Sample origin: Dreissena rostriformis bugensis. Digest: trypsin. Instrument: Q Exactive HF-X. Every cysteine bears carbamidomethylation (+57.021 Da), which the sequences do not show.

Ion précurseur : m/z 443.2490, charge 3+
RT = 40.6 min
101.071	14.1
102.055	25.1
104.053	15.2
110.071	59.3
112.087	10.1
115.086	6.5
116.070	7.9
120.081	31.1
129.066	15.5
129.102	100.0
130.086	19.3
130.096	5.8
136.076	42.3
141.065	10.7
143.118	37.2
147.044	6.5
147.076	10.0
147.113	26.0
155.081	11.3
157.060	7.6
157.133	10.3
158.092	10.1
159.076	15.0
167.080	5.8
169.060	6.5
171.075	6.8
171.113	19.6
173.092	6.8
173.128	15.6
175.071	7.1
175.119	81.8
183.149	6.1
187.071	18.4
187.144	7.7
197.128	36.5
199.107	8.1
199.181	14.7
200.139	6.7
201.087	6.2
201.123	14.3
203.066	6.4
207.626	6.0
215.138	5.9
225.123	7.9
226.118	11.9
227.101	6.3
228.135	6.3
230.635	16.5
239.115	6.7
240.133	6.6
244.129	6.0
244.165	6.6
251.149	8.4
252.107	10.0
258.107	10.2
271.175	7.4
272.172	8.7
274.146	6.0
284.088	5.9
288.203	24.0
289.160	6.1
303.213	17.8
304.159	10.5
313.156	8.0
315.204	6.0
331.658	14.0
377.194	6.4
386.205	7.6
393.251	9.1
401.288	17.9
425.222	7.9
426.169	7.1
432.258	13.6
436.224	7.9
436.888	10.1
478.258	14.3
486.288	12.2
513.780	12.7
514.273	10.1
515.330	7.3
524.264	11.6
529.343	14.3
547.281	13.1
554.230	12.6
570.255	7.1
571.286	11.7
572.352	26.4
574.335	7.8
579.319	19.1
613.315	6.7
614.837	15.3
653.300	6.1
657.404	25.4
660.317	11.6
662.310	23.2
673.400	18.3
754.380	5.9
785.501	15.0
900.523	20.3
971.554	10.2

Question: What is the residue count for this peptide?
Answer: Residue count: 12.

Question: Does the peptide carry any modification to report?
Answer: None.

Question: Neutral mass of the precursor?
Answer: Taking the proton mass 1.00728 off the m/z and then multiplying by 3 gives 1326.725 Da.

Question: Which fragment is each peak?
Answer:
175.119: y1 +R
288.203: y2 +I
401.288: y3 +L
529.343: y4 +Q
657.404: y5 +Q
785.501: y6 +K
393.251: y6(2+)
900.523: y7 +D
971.554: y8 +A
486.288: y8(2+)
579.319: y10(2+) +GE
614.837: y11(2+) +A
171.113: b2 +VA
228.135: b3 +G
158.092: y1-NH3
271.175: y2-NH3
143.118: a2
200.139: a3
258.107: internal AGE
101.071: Q immonium
102.055: E immonium
112.087: R-NH3 immonium

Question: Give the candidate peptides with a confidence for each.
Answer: VAGEADKQQLIR
ID confidence: confident, 99%

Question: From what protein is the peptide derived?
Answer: Transmembrane and coiled-coil domains protein 1 (DPMN_021675, A0A9D4NIZ3, Dreissena polymorpha), residues 207 to 218.

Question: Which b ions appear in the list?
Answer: b2 and b3.

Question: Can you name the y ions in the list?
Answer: y1, y2, y3, y4, y5, y6, y7, y8, y10 and y11.

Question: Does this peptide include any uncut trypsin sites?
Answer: 1, after K7.